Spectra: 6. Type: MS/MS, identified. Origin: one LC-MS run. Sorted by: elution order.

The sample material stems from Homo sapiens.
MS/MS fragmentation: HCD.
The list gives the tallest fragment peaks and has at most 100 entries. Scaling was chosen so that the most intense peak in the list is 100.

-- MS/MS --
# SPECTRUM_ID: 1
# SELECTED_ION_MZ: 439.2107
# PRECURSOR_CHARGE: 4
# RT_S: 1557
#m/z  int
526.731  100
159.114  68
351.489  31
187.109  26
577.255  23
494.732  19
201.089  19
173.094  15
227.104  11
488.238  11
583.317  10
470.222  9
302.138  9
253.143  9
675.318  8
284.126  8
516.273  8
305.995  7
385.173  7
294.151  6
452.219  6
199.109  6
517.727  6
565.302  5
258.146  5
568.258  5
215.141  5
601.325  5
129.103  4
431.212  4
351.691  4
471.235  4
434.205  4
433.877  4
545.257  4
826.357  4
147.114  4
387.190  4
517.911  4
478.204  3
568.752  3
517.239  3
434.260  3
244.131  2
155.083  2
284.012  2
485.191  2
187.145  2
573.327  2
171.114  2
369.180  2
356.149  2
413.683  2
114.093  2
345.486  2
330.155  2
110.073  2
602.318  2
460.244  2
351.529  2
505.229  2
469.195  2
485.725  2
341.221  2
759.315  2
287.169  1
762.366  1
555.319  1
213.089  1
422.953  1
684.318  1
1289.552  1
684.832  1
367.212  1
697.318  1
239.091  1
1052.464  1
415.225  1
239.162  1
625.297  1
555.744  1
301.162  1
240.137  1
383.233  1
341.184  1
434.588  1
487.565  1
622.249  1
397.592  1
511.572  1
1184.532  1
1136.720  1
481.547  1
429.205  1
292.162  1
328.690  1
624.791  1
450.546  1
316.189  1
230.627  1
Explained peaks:
147.114	y1 +K
294.151	y2 +M(+15.99)
431.212	y3 +H
697.318	y5 +EH
826.357	y6 +E
413.683	y6++
478.204	y7++ +E
1052.464	y8 +P
526.731	y8++
351.489	y8+++
577.255	y9++ +T
385.173	y9+++
684.318	y11++ +TL
187.109	b2 +SV
258.146	b3 +A
387.190	b4 +E
488.238	b5 +T
601.325	b6 +L
487.565	b13+++
129.103	y1-H2O
367.212	y3-CH4SO
469.195	y7-H2O++
494.732	y8-CH4SO++
517.727	y8-H2O++
545.257	y9-CH4SO++
624.791	y10-H2O++
675.318	y11-H2O++
240.137	b3-H2O
369.180	b4-H2O
470.222	b5-H2O
583.317	b6-H2O
159.114	a2
460.244	a5
573.327	a6
171.114	internal-VA
173.094	internal-AE-CO
187.145	internal-TL-CO
199.109	internal-TP
201.089	internal-AE
215.141	internal-TL
227.104	internal-PE
284.126	internal-AET-H2O
302.138	internal-AET
316.189	internal-TLT
356.149	internal-PEE
415.225	internal-AETL
485.191	internal-PEEE
622.249	internal-PEEEH
759.315	internal-PEEEHH
110.073	imm H
625.297	y10-H2O++ isotope
Peptide: SVAETLTPEEEHHM(+15.99)K
ID confidence: 99%
Modifications: oxidation on M14

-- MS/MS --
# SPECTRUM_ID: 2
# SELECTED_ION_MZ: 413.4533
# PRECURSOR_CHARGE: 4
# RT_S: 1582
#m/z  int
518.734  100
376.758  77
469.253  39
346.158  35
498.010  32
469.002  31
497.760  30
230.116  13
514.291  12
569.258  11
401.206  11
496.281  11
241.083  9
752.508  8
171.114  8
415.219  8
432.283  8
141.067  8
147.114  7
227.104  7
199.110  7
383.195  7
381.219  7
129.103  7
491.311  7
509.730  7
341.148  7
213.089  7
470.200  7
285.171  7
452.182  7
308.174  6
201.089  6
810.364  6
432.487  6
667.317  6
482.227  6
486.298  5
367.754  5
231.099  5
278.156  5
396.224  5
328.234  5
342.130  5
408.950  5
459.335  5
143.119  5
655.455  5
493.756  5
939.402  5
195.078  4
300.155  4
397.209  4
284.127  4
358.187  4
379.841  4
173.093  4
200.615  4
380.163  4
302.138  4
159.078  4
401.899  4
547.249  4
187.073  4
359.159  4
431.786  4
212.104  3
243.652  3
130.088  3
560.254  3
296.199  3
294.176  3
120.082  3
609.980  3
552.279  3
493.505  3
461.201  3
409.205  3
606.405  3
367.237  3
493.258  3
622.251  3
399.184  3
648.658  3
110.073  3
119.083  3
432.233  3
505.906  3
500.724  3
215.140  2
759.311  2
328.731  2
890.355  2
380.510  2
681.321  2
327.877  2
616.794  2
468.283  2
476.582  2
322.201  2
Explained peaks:
147.114	y1 +K
278.156	y2 +M
415.219	y3 +H
552.279	y4 +H
681.321	y5 +E
810.364	y6 +E
939.402	y7 +E
518.734	y8++ +P
346.158	y8+++
569.258	y9++ +T
379.841	y9+++
171.114	b2 +VA
300.155	b3 +E
401.206	b4 +T
514.291	b5 +L
129.103	y1-H2O
130.088	y1-NH3
461.201	y7-H2O++
509.730	y8-H2O++
560.254	y9-H2O++
616.794	y10-H2O++
667.317	y11-H2O++
383.195	b4-H2O
496.281	b5-H2O
143.119	a2
486.298	a5
408.950	precursor-H2O++++
284.127	internal-AET-H2O
302.138	internal-AET
622.251	internal-PEEEH
759.311	internal-PEEEHH
110.073	imm H
Peptide: VAETLTPEEEHHMK
ID confidence: 99%
Modifications: none

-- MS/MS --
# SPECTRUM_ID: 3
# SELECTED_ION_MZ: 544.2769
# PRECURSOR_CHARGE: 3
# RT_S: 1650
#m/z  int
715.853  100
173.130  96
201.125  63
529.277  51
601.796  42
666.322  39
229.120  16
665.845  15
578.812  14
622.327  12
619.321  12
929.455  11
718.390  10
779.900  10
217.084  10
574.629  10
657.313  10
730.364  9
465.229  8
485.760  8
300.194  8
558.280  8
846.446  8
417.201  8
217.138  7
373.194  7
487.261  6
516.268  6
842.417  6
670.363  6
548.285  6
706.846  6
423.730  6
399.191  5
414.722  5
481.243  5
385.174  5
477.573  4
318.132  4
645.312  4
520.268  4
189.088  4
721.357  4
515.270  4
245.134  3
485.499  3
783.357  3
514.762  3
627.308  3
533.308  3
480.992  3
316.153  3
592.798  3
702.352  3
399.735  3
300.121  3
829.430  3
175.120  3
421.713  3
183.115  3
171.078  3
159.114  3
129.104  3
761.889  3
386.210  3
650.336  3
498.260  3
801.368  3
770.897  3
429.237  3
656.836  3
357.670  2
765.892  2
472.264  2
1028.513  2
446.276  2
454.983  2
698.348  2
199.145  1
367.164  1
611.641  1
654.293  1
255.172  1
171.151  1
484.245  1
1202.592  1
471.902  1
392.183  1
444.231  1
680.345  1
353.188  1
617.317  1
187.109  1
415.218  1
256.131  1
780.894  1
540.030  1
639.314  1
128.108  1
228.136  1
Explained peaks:
175.120	y1 +R
446.276	y4 +GTL
533.308	y5 +S
670.363	y6 +H
842.417	y8 +GD
421.713	y8++
929.455	y9 +S
465.229	y9++
1028.513	y10 +V
514.762	y10++
558.280	y11++ +S
1202.592	y12 +S
601.796	y12++
666.322	y13++ +E
715.853	y14++ +V
477.573	y14+++
201.125	b2 +TV
300.194	b3 +V
429.237	b4 +E
516.268	b5 +S
657.313	y13-H2O++
706.846	y14-H2O++
183.115	b2-H2O
498.260	b5-H2O
173.130	a2
159.114	internal-SV-CO
171.151	internal-VV-CO
187.109	internal-SV
189.088	internal-ES-CO
199.145	internal-VV
217.084	internal-ES
229.120	internal-VE
316.153	internal-VES
Peptide: TVVESSVSGDHSGTLR
ID confidence: 99%
Modifications: none

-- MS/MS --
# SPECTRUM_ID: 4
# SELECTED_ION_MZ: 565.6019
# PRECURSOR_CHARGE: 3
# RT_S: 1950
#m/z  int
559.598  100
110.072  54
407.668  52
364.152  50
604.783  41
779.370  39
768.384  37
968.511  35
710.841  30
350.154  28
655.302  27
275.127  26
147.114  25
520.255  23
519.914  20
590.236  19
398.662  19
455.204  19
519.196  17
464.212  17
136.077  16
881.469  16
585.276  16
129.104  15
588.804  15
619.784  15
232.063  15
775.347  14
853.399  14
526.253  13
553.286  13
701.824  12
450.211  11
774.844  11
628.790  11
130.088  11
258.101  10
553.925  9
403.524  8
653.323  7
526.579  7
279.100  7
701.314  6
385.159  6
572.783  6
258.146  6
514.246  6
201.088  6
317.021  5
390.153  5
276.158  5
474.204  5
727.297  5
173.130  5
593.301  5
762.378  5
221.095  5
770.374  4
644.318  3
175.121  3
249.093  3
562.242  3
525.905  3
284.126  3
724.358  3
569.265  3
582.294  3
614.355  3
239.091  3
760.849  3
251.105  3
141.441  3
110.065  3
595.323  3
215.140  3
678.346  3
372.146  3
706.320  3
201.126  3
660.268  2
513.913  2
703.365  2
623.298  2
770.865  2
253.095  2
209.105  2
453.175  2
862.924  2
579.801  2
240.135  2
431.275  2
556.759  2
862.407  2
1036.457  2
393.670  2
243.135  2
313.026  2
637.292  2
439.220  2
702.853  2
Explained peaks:
147.114	y1 +K
276.158	y2 +E
439.220	y3 +Y
526.253	y4 +S
655.302	y5 +E
768.384	y6 +L
881.469	y7 +I
968.511	y8 +S
553.286	y9++ +H
588.804	y10++ +A
653.323	y11++ +E
710.841	y12++ +D
779.370	y13++ +H
519.914	y13+++
275.127	b2 +HH
390.153	b3 +D
519.196	b4 +E
590.236	b5 +A
727.297	b6 +H
364.152	b6++
407.668	b7++ +S
464.212	b8++ +I
585.276	b10++ +LE
628.790	b11++ +S
774.844	b13++ +YE
129.104	y1-H2O
130.088	y1-NH3
258.146	y2-H2O
637.292	y5-H2O
579.801	y10-H2O++
644.318	y11-H2O++
770.865	y13-NH3++
372.146	b3-H2O
398.662	b7-H2O++
455.204	b8-H2O++
619.784	b11-H2O++
701.314	b12-H2O++
562.242	a5
559.598	precursor-H2O+++
173.130	internal-SI-CO
201.088	internal-EA
201.126	internal-SI
209.105	internal-AH
215.140	internal-LE-CO
243.135	internal-LE
251.105	internal-SY
253.095	internal-HD
453.175	internal-HDEA
110.072	imm H
136.077	imm Y
775.347	b13++ isotope
Peptide: HHDEAHSILESYEK
ID confidence: 99%
Modifications: none

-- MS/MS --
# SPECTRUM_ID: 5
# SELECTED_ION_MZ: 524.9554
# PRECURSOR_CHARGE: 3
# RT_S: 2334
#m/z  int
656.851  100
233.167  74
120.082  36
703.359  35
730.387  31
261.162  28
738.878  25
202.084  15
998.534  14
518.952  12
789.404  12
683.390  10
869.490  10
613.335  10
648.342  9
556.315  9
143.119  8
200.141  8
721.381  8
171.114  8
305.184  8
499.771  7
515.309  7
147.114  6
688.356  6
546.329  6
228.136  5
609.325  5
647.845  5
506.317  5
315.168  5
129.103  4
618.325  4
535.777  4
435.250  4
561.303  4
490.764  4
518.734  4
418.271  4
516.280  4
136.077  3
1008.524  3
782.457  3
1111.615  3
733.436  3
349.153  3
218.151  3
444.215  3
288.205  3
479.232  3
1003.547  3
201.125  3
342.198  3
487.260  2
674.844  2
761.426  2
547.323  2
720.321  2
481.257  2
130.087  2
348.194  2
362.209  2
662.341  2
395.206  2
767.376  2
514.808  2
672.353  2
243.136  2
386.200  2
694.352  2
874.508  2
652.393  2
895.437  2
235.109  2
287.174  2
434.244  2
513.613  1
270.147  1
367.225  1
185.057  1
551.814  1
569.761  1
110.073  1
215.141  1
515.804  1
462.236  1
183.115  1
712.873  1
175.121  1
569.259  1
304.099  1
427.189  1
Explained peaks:
147.114	y1 +K
218.151	y2 +A
305.184	y3 +S
418.271	y4 +I
546.329	y5 +Q
683.390	y6 +H
342.198	y6++
782.457	y7 +V
869.490	y8 +S
435.250	y8++
998.534	y9 +E
499.771	y9++
1111.615	y10 +I
556.315	y10++
613.335	y11++ +N
656.851	y12++ +S
730.387	y13++ +F
487.260	y13+++
261.162	b2 +LF
348.194	b3 +S
462.236	b4 +N
129.103	y1-H2O
130.087	y1-NH3
200.141	y2-H2O
201.125	y2-NH3
287.174	y3-H2O
490.764	y9-H2O++
647.845	y12-H2O++
648.342	y12-NH3++
721.381	y13-H2O++
233.167	a2
434.244	a4
518.952	precursor-H2O+++
202.084	internal-SN
215.141	internal-IE-CO
228.136	internal-NI
235.109	internal-FS
243.136	internal-IE
315.168	internal-SNI
349.153	internal-FSN
444.215	internal-SNIE
110.073	imm H
120.082	imm F
Peptide: LFSNIESVHQISAK
ID confidence: 99%
Modifications: none

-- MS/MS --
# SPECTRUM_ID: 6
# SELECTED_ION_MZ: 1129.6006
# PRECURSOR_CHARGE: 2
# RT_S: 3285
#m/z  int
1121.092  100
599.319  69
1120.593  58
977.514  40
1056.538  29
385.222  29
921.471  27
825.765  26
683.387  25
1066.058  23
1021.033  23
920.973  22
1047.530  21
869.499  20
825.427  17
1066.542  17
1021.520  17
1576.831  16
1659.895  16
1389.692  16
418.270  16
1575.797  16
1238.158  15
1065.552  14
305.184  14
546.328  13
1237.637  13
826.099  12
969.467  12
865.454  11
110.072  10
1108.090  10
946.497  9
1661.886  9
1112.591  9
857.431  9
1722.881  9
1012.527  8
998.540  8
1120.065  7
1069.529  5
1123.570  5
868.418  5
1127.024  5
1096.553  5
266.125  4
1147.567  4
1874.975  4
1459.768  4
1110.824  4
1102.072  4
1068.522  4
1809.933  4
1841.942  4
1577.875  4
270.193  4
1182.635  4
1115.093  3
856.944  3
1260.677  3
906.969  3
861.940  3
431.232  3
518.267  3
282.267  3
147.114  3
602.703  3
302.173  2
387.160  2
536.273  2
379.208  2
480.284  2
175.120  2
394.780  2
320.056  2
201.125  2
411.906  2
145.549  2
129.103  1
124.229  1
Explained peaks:
147.114	y1 +K
305.184	y3 +SA
418.270	y4 +I
546.328	y5 +Q
683.387	y6 +H
869.499	y8 +SV
998.540	y9 +E
1459.768	y13
1659.895	y15 +SL
270.193	b2 +RL
385.222	b3 +D
599.319	b5 +VD
946.497	b8 +SLF
1147.567	b10 +SN
1260.677	b11 +I
1389.692	b12 +E
1575.797	b14 +SV
856.944	b15++ +H
920.973	b16++ +Q
977.514	b17++ +I
1021.033	b18++ +S
1056.538	b19++ +A
129.103	y1-H2O
201.125	y2-NH3
1012.527	b18-NH3++
1047.530	b19-H2O++
1120.593	precursor-H2O++
1121.092	precursor-NH3++
266.125	internal-HQ
379.208	internal-HQI
110.072	imm H
921.471	b16++ isotope
Peptide: RLDVDSLFSNIESVHQISAK
ID confidence: 99%
Modifications: none